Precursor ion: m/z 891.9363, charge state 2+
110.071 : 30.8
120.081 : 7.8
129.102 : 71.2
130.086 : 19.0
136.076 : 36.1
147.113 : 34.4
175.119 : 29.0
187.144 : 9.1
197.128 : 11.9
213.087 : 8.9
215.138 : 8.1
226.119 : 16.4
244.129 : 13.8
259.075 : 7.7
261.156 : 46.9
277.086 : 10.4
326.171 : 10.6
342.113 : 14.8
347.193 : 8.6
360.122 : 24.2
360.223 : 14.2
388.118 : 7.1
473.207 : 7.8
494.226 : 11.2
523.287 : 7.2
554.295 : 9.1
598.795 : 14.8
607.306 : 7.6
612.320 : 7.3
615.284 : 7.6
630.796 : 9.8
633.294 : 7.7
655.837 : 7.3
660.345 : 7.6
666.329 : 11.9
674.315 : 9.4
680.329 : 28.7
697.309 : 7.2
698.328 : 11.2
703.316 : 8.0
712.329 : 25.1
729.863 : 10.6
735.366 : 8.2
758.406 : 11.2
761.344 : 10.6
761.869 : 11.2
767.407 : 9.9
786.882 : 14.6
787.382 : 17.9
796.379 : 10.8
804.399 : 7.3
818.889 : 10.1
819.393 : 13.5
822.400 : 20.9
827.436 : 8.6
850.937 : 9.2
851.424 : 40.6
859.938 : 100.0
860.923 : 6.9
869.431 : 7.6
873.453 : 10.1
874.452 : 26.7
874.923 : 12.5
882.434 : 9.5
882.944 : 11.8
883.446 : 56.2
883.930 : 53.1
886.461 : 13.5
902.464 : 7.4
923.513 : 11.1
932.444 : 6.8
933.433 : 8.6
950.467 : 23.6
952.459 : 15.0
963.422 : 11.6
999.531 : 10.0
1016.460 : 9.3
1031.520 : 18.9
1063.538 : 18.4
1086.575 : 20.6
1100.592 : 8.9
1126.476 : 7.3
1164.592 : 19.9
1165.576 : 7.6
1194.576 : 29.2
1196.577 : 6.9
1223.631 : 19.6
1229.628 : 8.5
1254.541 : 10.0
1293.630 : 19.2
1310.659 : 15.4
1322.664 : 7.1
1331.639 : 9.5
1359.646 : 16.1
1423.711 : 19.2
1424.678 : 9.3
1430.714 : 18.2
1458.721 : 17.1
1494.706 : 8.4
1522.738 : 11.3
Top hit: (pyro)-QTM(ox)LSHYRPFYVNK
Estimated probability: 0.99
Modified residues: cyclisation to pyroglutamate on the N-terminus and oxidation on M3
Calculated monoisotopic mass: 1781.8559 Da
Precursor mass error: +1.2 ppm
Order taken from the database: Q1-T2, P9-F10
Identified fragments:
147.113 y1+
261.156 y2+
360.223 y3+
523.287 y4+
767.407 y6+
923.513 y7+
1086.575 y8+
1223.631 y9+
612.320 y9++
1310.659 y10+
655.837 y10++
213.087 b2+
360.122 b3+
473.207 b4+
1016.460 b8+
630.796 b10++
712.329 b11++
761.869 b12++
818.889 b13++
129.102 y1-H2O+
130.086 y1-NH3+
244.129 y2-NH3+
1293.630 y10-NH3+
342.113 b3-H2O+
952.459 b8-CH4SO+
1359.646 b11-CH4SO+
703.316 b11-H2O++
1458.721 b12-CH4SO+
859.938 precursor-CH4SO++
110.071 imm(H)
120.081 imm(F)
136.076 imm(Y)
819.393 b13++ isotope

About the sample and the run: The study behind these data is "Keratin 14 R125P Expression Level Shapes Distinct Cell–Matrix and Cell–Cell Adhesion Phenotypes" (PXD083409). In terms of species, the sample is from Homo sapiens. Recorded for this sample: material: integrin adhesion complexes from keratinocytes; time: 72 h culture; extract: DTBP-crosslinked integrin adhesion complex isolation, in-gel trypsin digestion. Peptides were produced with trypsin as the protease. Spectrometer: Q Exactive HF.